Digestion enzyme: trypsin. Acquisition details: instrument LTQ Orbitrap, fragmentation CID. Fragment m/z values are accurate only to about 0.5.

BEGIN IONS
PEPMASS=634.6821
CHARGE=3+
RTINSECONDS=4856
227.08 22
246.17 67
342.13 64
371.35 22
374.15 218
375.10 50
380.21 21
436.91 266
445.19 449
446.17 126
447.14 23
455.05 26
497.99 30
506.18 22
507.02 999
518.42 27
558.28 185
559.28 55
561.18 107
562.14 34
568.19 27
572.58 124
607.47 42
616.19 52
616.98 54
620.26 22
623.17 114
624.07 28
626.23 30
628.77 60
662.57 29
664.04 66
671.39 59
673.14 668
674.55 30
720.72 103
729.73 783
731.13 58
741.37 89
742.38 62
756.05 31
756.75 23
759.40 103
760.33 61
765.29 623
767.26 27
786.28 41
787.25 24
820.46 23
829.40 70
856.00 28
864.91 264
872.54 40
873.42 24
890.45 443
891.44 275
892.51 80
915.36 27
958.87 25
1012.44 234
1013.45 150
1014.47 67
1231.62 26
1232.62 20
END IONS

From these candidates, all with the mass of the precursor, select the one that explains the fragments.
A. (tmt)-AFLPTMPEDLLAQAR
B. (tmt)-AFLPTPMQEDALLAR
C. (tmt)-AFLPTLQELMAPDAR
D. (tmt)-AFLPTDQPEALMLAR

Candidate A, (tmt)-AFLPTMPEDLLAQAR. The b and y ions that match come to 15 for A, 8 for B, 7 for C and 7 for D.

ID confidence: 0.99
Fragment matches:
* 246.17 = y2
* 374.15 = y3
* 375.10 = y3 13C
* 445.19 = y4
* 446.17 = y4 13C
* 507.02 = y9++
* 558.28 = y5
* 559.28 = y5 13C
* 561.18 = b3
* 562.14 = b3 13C
* 572.58 = y10++
* 623.17 = y11++
* 673.14 = b10++
* 729.73 = b11++
* 741.37 = b5-H2O
* 759.40 = b5
* 760.33 = b5 13C
* 765.29 = b12++
* 864.91 = b14++
* 890.45 = b6
* 891.44 = b6 13C
* 915.36 = y8
* 1012.44 = y9
* 1013.45 = y9 13C
* 1231.62 = b9
* 1232.62 = b9 13C